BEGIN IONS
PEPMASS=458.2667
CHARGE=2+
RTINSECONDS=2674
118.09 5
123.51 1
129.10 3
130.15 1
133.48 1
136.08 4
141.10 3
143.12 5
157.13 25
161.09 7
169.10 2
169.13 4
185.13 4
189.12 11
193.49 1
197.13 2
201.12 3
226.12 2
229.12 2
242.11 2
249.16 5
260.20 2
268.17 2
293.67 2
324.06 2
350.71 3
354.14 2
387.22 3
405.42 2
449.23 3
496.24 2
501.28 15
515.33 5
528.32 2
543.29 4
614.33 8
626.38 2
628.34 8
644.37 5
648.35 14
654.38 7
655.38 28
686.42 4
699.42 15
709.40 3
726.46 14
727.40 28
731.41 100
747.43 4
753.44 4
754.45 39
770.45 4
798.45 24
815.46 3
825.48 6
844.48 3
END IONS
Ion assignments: y1 (118.09), y2 (189.12), y5 (515.33), y6 (644.37), y7 (731.41), y8 (844.48), b2 (185.13), b6 (628.34), b7 (727.40), b8 (798.45), b7-H2O (709.40), a2 (157.13), a7 (699.42), a8 (770.45), internal LS (201.12)
Likeliest peptide: ALSERAVAV
Certainty: confident, 99%
Alternative assignments: n/a
Modified residues: none
Formula: C39H70N12O13
Theoretical neutral mass: 914.5185 Da
Mass error: +0.3 ppm
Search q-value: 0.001
From protein: 26S proteasome non-ATPase regulatory subunit 14 (PSMD14, O00487)
Position in protein: 135-143
Protein's organism: Homo sapiens
Measured neutral mass: 914.519 Da

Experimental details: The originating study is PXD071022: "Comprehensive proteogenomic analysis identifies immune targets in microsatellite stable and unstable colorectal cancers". Sample source (organism): Homo sapiens. Sample conditions: material: primary tumor tissue (large intestine); clinical group: mucinous adenocarcinoma; extract: HLA class I peptides (W6/32 immunoprecipitation). The samples were not digested with a protease. Acquired on Orbitrap Ascend.